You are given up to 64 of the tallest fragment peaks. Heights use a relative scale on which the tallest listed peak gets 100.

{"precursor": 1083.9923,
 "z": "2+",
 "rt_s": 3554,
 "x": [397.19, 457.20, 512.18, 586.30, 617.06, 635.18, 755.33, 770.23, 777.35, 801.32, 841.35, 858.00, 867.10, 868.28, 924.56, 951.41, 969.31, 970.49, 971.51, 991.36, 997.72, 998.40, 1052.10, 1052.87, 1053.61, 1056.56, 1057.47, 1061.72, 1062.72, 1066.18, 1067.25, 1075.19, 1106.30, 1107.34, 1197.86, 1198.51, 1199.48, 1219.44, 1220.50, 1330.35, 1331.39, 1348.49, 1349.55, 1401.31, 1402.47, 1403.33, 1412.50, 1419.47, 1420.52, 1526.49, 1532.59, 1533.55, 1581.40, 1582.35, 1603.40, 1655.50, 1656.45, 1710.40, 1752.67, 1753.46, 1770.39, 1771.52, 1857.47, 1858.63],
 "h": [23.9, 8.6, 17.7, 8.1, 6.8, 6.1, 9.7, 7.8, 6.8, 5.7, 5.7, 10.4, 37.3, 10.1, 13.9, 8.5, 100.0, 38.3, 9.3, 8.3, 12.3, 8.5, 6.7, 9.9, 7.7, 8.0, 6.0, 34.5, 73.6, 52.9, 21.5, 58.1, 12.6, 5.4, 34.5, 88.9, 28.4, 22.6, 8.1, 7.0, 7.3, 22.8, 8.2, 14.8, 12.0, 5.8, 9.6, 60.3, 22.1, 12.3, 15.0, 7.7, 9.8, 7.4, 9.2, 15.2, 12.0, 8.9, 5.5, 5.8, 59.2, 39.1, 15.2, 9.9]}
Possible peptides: unknown
Measured neutral mass: 2165.970 Da

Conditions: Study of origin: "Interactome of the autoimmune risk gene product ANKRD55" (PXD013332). Taxon: Homo sapiens. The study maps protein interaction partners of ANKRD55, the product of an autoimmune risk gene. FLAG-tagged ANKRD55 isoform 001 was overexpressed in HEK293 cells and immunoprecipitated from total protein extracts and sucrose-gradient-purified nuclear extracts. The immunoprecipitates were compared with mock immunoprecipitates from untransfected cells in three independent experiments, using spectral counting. Experimental condition: strain: HEK293; material: cells; genotype: overexpression of FLAG-ANKRD55 isoform 001; extract: total protein extract, FLAG immunoprecipitate; method: nanoLC-MS/MS, LTQ Orbitrap XL, DDA CID. Proteolytic enzyme: trypsin. Ions fragmented via CID. Fragment masses are of low resolution, good to about 0.5 m/z.